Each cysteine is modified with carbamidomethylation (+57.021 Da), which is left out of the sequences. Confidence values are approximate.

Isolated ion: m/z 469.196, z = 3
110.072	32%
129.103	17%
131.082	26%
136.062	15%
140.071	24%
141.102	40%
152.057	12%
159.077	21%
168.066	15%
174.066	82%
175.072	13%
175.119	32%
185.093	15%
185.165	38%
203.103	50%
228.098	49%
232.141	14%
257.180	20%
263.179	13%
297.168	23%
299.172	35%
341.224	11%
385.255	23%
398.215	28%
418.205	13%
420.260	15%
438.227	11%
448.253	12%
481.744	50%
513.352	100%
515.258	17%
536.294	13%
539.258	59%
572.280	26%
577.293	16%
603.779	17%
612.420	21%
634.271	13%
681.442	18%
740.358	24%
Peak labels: 175.119 y1, 398.215 y4-H3PO4, 634.271 y5-H2O, 438.227 y8-H3PO4++, 481.744 y9-H3PO4++, 539.258 y10-H3PO4++, 603.779 y11-H3PO4++, 203.103 a2
Interpretation: TEDSSSFRPGS[+79.9663]R
Assignment confidence: medium, 70%
Next best: TEDSS[+79.9663]SFRPGSR (very low, 15%); TEDSSS[+79.9663]FRPGSR (very low, 5%)
Measured neutral mass: 1404.566 Da

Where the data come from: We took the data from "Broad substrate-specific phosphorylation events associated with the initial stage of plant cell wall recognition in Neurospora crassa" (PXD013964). Organism(s): Neurospora crassa. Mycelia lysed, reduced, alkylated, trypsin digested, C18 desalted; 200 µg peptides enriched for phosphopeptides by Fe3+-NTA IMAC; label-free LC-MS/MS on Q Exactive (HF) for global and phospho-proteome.